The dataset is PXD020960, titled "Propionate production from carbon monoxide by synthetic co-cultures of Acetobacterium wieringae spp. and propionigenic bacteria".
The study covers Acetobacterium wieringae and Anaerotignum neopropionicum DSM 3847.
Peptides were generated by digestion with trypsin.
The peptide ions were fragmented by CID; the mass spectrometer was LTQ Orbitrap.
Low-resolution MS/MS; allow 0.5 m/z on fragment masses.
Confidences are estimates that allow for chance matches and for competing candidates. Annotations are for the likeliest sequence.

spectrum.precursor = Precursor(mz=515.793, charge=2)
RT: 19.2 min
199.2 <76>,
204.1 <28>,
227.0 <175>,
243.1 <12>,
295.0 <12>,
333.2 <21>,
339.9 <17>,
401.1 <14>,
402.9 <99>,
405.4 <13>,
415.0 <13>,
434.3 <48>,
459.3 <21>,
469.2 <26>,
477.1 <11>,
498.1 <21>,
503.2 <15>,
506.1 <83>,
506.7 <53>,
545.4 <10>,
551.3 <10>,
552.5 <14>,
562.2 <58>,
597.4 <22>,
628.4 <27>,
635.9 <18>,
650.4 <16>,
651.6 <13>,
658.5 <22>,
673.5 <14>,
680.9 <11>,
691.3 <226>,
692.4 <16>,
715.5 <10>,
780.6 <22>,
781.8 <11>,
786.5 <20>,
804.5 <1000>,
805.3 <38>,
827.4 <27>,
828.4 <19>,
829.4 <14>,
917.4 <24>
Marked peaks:
  804.5 y(7)
  691.3 y(6)
  227.0 b(2)
  402.9 y(7)^2
  199.2 a(2)
  562.2 y(5)
  506.7 precursor-H2O^2
  434.3 y(4)
  805.3 y(7) isotope
  204.1 y(2)
  827.4 b(7)
  469.2 b(4)
  917.4 y(8)
  597.4 b(5)
  333.2 y(3)
  459.3 y(8)^2
  692.4 y(6) isotope
Best hit: LLLEQTEGK - 99%
Chemical formula: C45H79N11O16
Calculated mass: 1029.5706 Da
Observed mass: 1029.571 Da